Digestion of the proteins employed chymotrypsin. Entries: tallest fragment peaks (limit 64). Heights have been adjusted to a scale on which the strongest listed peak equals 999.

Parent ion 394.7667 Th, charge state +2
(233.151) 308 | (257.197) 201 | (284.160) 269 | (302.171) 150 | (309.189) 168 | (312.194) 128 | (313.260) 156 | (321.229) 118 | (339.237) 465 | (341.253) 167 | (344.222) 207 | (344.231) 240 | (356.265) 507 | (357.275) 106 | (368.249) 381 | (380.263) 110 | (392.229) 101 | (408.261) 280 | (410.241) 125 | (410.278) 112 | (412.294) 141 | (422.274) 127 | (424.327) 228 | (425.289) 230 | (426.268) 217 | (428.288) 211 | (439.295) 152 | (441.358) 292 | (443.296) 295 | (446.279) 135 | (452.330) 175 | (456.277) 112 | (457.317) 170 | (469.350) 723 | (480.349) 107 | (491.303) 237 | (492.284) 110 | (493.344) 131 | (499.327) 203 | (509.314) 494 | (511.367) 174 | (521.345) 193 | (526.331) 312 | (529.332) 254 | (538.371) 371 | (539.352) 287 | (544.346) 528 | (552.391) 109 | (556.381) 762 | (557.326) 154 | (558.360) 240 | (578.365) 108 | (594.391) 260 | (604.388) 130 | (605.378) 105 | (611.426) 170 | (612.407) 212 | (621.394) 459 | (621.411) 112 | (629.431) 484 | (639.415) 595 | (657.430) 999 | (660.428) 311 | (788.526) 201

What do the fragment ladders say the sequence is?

Precursor m/z = 394.7667, charge = 2+, neutral mass = 787.519 Da.

Series: b; read from: N-terminus; start: a proton (1.007):
b2 257.197: +256.190 = tentatively K + K
b3 356.265: +99.068 = V
b4 469.350: +113.085 = L/I
b5 556.381: +87.031 = S
b6 657.430: +101.049 = T
How far from the last b ion to MH+ minus water? 113.09 = L/I

Together the steps give <256.190>VLSTL, with each open stretch written as its mass. Read L as L or I.

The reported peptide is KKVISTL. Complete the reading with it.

- KK: calculated 256.190, observed 256.190
Its calculated mass is 787.517 Da, and the precursor gives 787.519.

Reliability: confident, 99%
Annotated peaks:
233.151: y2
660.428: y6
257.197: b2
356.265: b3
469.350: b4
556.381: b5
657.430: b6
302.171: y3-H2O
339.237: b3-NH3
538.371: b5-H2O
539.352: b5-NH3
639.415: b6-H2O
441.358: a4
629.431: a6
788.526: precursor
341.253: int(KVI)
428.288: int(KVIS)